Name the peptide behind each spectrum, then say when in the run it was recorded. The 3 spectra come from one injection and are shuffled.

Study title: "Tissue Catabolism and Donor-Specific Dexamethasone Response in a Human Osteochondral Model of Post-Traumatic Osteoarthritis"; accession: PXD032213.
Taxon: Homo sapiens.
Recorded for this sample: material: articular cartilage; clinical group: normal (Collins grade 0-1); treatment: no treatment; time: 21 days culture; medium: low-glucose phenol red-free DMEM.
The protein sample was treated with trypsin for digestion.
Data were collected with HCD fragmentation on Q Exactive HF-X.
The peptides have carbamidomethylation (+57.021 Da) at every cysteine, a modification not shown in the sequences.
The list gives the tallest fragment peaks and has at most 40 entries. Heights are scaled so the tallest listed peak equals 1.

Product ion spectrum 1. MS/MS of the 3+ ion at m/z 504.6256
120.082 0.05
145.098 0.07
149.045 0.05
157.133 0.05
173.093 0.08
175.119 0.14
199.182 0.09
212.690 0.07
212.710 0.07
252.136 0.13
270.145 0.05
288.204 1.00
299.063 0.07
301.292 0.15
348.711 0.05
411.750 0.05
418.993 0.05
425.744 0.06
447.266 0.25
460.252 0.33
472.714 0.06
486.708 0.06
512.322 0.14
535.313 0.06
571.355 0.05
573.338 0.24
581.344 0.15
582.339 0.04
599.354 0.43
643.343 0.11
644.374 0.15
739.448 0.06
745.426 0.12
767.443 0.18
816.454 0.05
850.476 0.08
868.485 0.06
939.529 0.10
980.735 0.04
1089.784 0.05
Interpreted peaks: 175.12: y1 +R, 288.20: y2 +I, 460.25: y4 +GD, 573.34: y5 +L, 644.37: y6 +A, 745.43: y7 +T, 816.45: y8 +A, 512.32: b4, 599.35: b5 +S, 348.71: b6^2 +P, 767.44: b7 +A, 868.49: b8 +T, 939.53: b9 +A, 581.34: b5-H2O, 850.48: b8-H2O, 425.74: b8-H2O^2, 571.36: a5, 739.45: a7, 145.10: internal-AT-CO, 173.09: internal-AT, 252.14: internal-PAT-H2O, 270.15: internal-PAT
Assignment: RLLESPATALGDIR - confident
Eluted at 63.6 min

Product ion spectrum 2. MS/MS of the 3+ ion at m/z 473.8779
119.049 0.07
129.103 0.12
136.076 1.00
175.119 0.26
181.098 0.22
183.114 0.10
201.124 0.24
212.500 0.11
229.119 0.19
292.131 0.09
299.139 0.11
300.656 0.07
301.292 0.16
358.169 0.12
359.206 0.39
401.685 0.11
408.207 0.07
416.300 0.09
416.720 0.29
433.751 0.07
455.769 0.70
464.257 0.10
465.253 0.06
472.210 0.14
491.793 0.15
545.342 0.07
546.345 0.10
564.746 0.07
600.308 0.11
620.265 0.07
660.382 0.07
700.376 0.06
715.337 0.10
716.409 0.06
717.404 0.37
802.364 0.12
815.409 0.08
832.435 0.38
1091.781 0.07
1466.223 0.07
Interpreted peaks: 175.12: y1 +R, 472.21: y3 +HC, 600.31: y4 +K, 300.66: y4^2, 715.34: y5 +N(deam), 358.17: y5^2, 802.36: y6 +S, 401.69: y6^2, 564.75: y8^2 +YY, 292.13: b2 +YQ, 620.27: y9-NH3^2, 136.08: immonium Y
Assignment: YQYYSN(deam)KHCR - confident
Eluted at 12.5 min

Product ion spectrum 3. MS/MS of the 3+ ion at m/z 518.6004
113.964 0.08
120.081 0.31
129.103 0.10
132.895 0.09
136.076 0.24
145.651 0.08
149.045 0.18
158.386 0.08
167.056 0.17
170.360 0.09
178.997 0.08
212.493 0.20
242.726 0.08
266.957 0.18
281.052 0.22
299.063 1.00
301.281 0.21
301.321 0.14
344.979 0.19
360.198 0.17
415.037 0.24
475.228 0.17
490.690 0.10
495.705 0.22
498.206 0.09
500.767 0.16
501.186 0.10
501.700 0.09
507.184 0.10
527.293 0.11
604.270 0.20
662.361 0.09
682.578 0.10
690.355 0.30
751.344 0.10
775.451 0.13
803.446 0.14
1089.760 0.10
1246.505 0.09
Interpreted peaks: 360.20: y3 +GQR, 475.23: y4 +N(deam), 604.27: y5 +E, 751.34: y6 +F, 527.29: b5, 690.36: b6 +Y, 803.45: b7 +L, 662.36: a6, 775.45: a7, 120.08: immonium F, 136.08: immonium Y
Assignment: RAEGLYLFEN(deam)GQR - confident
Eluted at 59.7 min